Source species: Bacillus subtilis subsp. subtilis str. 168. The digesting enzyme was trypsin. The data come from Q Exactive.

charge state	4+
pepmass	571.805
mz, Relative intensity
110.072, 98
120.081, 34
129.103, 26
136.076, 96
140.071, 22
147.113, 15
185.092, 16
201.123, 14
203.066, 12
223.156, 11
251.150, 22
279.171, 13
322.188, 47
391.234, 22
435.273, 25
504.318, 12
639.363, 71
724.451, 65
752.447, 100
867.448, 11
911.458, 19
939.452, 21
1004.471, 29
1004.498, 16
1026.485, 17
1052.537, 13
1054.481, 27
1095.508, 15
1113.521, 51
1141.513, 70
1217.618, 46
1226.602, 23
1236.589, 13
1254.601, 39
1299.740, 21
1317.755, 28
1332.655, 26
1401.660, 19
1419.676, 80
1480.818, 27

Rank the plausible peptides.
ALHLFGLLSDGGVHSHINHLF (0.99)

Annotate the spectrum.
110.072 immonium H
120.081 immonium F
201.123 internal LS
203.066 internal SD
223.156 internal LH-CO
251.150 internal LH
279.171 y2
322.188 b3
435.273 b4
639.363 b6
724.451 a7
752.447 b7
867.448 y7
1217.618 y11
1332.655 y12
1401.660 y13-H2O
1419.676 y13

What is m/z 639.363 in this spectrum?
The signal at m/z 639.363 corresponds to b6, namely the first 6 residues (ALHLFG), charge 1+.

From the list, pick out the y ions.
y2, y7, y11, y12 and y13.

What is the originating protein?
2,3-bisphosphoglycerate-independent phosphoglycerate mutase (gpmI, P39773), residues 110 to 130.

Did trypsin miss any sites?
Count: 0.